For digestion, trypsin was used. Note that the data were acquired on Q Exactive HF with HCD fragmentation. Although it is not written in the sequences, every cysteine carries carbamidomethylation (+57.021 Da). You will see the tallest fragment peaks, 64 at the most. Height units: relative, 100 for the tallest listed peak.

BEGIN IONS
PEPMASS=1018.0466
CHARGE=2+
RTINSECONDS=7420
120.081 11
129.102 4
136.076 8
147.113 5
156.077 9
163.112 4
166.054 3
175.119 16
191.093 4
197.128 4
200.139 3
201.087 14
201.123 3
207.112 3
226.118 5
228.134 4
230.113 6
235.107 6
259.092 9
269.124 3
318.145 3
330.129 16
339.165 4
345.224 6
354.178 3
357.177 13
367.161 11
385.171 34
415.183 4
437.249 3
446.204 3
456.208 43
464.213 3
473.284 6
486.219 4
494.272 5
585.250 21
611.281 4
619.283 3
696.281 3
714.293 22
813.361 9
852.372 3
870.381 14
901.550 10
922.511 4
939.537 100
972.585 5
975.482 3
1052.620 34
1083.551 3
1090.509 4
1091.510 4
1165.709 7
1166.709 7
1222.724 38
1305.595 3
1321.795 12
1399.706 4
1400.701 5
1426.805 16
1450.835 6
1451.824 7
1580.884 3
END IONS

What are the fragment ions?
175.12 [y1], 345.22 [y3], 473.28 [y4], 939.54 [y8], 1052.62 [y9], 1165.71 [y10], 1222.72 [y11], 1321.80 [y12], 1450.84 [y13], 385.17 [b4], 456.21 [b5], 585.25 [b6], 714.29 [b7], 813.36 [b8], 870.38 [b9], 922.51 [y8-NH3], 367.16 [b4-H2O], 696.28 [b7-H2O], 852.37 [b9-H2O], 357.18 [a4], 201.09 [int. AE], 226.12 [int. PQ], 259.09 [int. EE], 330.13 [int. AEE], 354.18 [int. PQQ], 415.18 [int. EEVG], 1166.71 [y10 iso1]

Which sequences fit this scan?
(pyro)-QSSVAEEVGLLPQQIQAVR
Reliability: almost certain
Next best: -

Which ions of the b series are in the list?
b4, b5, b6, b7, b8 and b9.

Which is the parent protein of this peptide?
SUN domain-containing protein 2 (SUN2, Q9UH99), residues 432 to 450.

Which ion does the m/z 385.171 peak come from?
mz=385.171; ion=b4; description=the first 4 residues (QSSV), charge 1+